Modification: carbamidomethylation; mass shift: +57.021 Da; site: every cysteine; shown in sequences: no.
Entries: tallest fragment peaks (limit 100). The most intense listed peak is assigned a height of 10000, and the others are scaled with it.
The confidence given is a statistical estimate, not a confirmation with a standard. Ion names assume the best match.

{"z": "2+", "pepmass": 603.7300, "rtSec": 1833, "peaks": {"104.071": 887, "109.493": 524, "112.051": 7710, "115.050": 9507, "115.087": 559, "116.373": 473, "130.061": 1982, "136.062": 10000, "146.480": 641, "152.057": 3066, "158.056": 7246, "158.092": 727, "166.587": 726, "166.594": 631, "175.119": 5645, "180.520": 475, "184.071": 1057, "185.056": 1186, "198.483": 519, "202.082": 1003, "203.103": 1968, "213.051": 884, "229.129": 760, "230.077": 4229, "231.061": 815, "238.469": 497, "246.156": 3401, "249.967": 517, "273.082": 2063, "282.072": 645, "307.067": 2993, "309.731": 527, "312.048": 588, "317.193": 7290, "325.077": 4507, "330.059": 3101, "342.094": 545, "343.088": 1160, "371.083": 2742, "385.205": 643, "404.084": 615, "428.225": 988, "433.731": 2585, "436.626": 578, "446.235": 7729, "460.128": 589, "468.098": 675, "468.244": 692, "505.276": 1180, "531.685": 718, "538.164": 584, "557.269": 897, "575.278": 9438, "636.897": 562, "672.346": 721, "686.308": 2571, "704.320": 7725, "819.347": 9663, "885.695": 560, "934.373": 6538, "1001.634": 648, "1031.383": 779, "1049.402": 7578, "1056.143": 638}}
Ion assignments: {"819.347": "y7+", "575.278": "y5+", "446.235": "y4+", "704.320": "y6+", "1049.402": "y9+", "317.193": "y3+", "158.056": "b1+", "934.373": "y8+", "175.119": "y1+", "246.156": "y2+", "371.083": "b3-NH3+", "686.308": "y6-H2O+", "273.082": "b2+", "130.061": "a1+", "428.225": "y4-H2O+", "557.269": "y5-H2O+", "231.061": "internal-DD", "1031.383": "y9-H2O+", "229.129": "y2-NH3+", "158.092": "y1-NH3+"}
Proposed sequence: (+43.01)-NDDDEEEAAR
Confidence in the match: 99%
Mods: carbamylation on the N-terminus
Molecular formula: C44H67N15O25
Matched intensity: 54%
Protein match: Caldesmon (CALD1, Q05682)
Position in protein: 30-39
Organism: Homo sapiens
Neutral mass: 1205.445 Da

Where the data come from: The analysed material came from Homo sapiens. Sample conditions: method: Q Exactive. The peptides come from proteins digested with trypsin. Fragmentation: HCD.